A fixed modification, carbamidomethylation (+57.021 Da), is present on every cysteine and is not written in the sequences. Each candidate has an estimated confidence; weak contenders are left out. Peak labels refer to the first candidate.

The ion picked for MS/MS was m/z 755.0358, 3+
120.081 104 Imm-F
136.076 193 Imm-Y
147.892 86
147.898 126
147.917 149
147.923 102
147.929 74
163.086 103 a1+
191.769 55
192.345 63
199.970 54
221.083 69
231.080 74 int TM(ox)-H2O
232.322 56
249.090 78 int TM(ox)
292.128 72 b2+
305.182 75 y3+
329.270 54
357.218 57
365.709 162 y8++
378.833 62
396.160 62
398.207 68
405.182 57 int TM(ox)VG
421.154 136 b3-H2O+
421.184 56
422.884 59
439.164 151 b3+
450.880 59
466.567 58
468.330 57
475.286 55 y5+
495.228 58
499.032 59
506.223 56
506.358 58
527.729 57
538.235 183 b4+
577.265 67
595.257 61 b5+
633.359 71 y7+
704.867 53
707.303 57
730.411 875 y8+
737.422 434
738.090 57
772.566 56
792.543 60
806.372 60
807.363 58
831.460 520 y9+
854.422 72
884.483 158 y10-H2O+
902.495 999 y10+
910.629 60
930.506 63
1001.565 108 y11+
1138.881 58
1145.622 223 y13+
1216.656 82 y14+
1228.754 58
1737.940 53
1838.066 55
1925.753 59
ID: (carb)-FTM(ox)VGTTSYAGSVATPGTAVGTK [90%]
Mods: carbamylation on the N-terminus and oxidation on M3
Formula: C97H155N25O35S
Theoretical neutral mass: 2262.0838 Da
Matched intensity: 59%
Backbone bonds with an ion: 13 of 22
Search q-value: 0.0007
Taxon: Dehalococcoides mccartyi
Precursor neutral mass: 2262.086 Da

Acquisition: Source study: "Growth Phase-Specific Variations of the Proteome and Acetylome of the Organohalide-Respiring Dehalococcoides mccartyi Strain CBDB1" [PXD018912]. organism=Dehalococcoides mccartyi CBDB1. Conditions of this sample: strain: CBDB1; material: cells; medium: carbonate-buffered synthetic medium with acetate, hydrogen and 1,2,3-trichlorobenzene. Enzymatic digestion was performed using trypsin.